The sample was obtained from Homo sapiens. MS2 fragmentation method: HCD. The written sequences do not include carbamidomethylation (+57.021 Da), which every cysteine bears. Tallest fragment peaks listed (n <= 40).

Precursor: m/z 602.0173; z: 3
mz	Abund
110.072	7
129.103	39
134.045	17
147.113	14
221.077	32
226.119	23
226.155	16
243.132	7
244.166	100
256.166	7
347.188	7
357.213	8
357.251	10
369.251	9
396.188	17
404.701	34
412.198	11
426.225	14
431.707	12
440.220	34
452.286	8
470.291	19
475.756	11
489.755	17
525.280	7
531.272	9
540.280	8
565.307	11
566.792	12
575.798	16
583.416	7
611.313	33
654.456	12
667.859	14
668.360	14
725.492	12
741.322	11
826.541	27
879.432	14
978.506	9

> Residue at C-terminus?
K (lysine).

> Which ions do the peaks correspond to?
147.113 y1, 244.166 y2, 357.251 y3, 583.416 y5, 654.456 y6, 725.492 y7, 826.541 y8, 565.307 b5, 347.188 b6 2+, 404.701 b7 2+, 879.432 b8, 440.220 b8 2+, 978.506 b9, 489.755 b9 2+, 540.280 b10 2+, 575.798 b11 2+, 611.313 b12 2+, 667.859 b13 2+, 129.103 y1-H2O, 226.155 y2-H2O, 396.188 b7-NH3 2+, 431.707 b8-NH3 2+, 531.272 b10-H2O 2+, 566.792 b11-H2O 2+, 243.132 internal IE, 256.166 internal AAL, 357.213 internal TAAL, 369.251 internal AALL, 110.072 imm H, 668.360 b13 2+ 13C

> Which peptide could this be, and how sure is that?
- KIEGHQDAVTAALLIPK (prob. 99%)

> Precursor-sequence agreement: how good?
The error is +2.6 ppm, given a calculated m/z of 602.0158.

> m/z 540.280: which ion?
The identity of the m/z 540.280 peak is b10 2+: the first 10 residues (KIEGHQDAVT), charge 2+.

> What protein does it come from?
WD repeat and FYVE domain-containing protein 1 (WDFY1, Q8IWB7), residues 19 to 35.